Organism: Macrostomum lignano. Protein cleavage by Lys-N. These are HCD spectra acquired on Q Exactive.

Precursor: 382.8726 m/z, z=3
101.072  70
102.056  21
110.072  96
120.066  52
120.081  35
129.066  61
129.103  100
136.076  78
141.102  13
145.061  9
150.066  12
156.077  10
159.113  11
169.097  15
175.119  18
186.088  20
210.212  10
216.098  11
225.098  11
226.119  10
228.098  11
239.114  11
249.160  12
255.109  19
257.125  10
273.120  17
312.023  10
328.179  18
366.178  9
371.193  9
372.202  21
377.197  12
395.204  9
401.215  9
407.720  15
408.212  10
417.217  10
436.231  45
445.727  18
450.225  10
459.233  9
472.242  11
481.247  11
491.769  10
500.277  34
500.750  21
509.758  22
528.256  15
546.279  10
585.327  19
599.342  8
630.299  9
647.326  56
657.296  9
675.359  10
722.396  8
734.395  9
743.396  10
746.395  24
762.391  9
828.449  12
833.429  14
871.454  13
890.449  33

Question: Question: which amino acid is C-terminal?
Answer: Threonine, T.

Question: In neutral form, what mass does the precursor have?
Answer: The expression (m/z − 1.00728) × 3 evaluates to 1145.596 Da.

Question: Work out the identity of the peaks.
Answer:
m/z 102.056: y1-H2O
m/z 110.072: imm(H)
m/z 120.066: y1
m/z 120.081: imm(F)
m/z 129.066: y2²⁺
m/z 145.061: int. GS
m/z 169.097: b2-NH3
m/z 186.088: int. GAG
m/z 216.098: int. AGS
m/z 225.098: int. SH
m/z 239.114: y2-H2O
m/z 257.125: y2
m/z 273.120: int. GAGS
m/z 377.197: parent-NH3³⁺
m/z 401.215: b5
m/z 408.212: y7-H2O²⁺
m/z 417.217: y7²⁺
m/z 445.727: y8²⁺
m/z 472.242: y9-H2O²⁺
m/z 481.247: y9²⁺
m/z 500.750: y10-H2O²⁺
m/z 509.758: y10²⁺
m/z 630.299: y5-NH3
m/z 647.326: y5
m/z 746.395: y6
m/z 833.429: y7
m/z 890.449: y8

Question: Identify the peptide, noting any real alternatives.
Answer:
1) KGAGSVFRSHT (prob. 99%)

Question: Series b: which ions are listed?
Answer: b5.